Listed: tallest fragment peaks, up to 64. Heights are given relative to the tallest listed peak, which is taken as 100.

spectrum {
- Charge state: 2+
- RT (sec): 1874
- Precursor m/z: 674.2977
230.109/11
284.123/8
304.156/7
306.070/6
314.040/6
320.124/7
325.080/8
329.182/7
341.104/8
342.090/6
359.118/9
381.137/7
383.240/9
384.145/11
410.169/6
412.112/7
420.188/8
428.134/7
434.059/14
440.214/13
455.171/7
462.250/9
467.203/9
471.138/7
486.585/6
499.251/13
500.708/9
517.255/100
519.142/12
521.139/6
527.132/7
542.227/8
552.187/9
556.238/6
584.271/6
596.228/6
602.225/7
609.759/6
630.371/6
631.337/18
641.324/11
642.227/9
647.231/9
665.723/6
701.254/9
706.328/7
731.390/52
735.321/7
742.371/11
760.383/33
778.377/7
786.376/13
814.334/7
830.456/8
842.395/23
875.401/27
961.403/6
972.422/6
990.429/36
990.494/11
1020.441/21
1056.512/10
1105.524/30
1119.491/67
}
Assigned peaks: 1119.491 is y9; 990.429 is y8; 760.383 is y6; 875.401 is y7; 631.337 is y5; 742.371 is y6-H2O; 455.171 is b4-H2O; 304.156 is y2; 972.422 is y8-H2O
Hits:
  EVEDDEIVDER, 99%
Modified residues: none; Elemental formula: C54H86N14O26; Theoretical neutral mass: 1346.5838 Da; Intensity explained: 25%; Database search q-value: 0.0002; Protein: Amyloid-beta A4 protein (appa, A0A6P6NMJ7); Precursor neutral mass: 1346.581 Da

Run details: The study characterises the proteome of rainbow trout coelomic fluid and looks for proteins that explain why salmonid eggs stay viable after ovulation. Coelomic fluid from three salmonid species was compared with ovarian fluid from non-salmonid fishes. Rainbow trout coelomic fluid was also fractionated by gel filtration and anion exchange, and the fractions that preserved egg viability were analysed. The protein sample was treated with trypsin for digestion. Note that the instrument was timsTOF Pro.